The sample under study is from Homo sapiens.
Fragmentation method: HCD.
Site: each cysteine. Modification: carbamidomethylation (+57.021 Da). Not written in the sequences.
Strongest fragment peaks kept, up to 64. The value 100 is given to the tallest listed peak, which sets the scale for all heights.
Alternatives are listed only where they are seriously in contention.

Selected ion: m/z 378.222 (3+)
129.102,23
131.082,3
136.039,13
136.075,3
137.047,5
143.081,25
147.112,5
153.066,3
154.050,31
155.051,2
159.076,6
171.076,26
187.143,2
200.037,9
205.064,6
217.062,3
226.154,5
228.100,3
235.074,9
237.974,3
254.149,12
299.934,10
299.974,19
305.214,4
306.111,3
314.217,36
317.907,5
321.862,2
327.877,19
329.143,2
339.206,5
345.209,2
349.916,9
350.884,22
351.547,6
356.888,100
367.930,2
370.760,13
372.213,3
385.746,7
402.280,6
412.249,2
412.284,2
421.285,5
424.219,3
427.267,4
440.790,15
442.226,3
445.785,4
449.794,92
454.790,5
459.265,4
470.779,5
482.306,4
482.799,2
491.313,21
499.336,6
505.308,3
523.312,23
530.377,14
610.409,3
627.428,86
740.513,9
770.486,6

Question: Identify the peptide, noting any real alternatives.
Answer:
1. SM(+15.99)GTLPKRVK [99%]

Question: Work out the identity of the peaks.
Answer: 129.10 -> y1-H2O, 131.08 -> GT-CO internal, 147.11 -> y1, 159.08 -> GT internal, 171.08 -> b2-CH4SO, 205.06 -> M(+15.99)G internal, 217.06 -> b2-H2O, 226.15 -> PK internal, 235.07 -> b2, 306.11 -> M(+15.99)GT internal, 314.22 -> y5++, 329.14 -> b4-CH4SO, 356.89 -> parent-CH4SO+++, 370.76 -> y6++, 372.21 -> parent-H2O+++, 402.28 -> y3, 421.29 -> y7++, 440.79 -> y8-H2O++, 442.23 -> b5-CH4SO, 449.79 -> y8++, 491.31 -> y9-CH4SO++, 523.31 -> y9++, 530.38 -> y4, 627.43 -> y5, 740.51 -> y6

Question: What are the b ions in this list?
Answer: b2.

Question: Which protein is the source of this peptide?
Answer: Hydroxymethylglutaryl-CoA lyase, mitochondrial (HMGCL, P35914), residues 25 to 34.